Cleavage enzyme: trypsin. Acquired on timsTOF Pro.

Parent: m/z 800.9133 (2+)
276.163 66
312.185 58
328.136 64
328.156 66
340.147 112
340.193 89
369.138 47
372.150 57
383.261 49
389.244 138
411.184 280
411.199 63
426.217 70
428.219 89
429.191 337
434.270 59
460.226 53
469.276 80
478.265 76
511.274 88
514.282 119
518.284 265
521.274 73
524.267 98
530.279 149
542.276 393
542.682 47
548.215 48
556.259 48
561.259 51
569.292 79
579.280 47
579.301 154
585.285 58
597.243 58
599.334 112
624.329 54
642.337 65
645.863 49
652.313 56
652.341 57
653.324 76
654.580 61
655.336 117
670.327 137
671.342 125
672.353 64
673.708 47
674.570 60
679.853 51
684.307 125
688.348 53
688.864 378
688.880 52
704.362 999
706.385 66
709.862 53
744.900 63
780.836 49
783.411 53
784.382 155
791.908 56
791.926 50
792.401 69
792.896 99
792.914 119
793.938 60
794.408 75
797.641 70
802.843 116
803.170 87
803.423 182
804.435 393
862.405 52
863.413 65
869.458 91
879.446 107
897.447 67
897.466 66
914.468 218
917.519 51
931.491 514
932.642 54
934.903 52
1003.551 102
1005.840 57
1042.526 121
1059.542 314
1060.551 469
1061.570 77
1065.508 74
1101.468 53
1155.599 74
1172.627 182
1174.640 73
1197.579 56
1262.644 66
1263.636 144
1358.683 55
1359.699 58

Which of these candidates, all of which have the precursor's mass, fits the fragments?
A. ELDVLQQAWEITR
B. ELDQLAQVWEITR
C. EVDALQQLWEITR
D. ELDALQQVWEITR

Candidate D, ELDALQQVWEITR.

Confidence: 99%
Peak assignments: 276.163 is y2 | 340.147 is b3-18 | 389.244 is y3 | 411.184 is b4-18 | 429.191 is b4 | 514.282 is a5 | 518.284 is y4 | 521.274 is y8-18^2 | 524.267 is b5-18 | 530.279 is y8^2 | 542.276 is b5 | 642.337 is a6 | 652.313 is b6-18 | 670.327 is b6 | 671.342 is y11-17^2 | 679.853 is y11^2 | 704.362 is y5 | 791.908 is p-18^2 | 792.401 is p-17^2 | 803.423 is y6 | 869.458 is a8 | 879.446 is b8-18 | 897.466 is b8 | 914.468 is y7-17 | 931.491 is y7 | 1042.526 is y8-17 | 1059.542 is y8 | 1065.508 is b9-18 | 1155.599 is y9-17 | 1172.627 is y9 | 1358.683 is y11